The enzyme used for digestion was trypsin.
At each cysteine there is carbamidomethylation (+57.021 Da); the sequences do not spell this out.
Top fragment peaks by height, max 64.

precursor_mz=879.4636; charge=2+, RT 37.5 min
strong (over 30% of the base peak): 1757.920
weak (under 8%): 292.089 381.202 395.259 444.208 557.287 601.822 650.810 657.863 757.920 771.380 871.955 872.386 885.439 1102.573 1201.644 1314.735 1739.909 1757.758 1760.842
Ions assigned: 444.21 [b(4)+] | 557.29 [b(5)+] | 657.86 [y(13)++] | 757.92 [y(15)++] | 771.38 [b(7)+] | 1102.57 [y(11)+] | 1201.64 [y(12)+] | 1314.74 [y(13)+] | 1757.92 [precursor+]
Likeliest peptide: ENTVIVDGLGDKDAIAK (prob. 0.90)
Molecular formula: C75H128N20O28; Theoretical neutral mass: 1756.9207 Da; Backbone bonds with an ion: 5 of 16; Observed mass: 1756.913 Da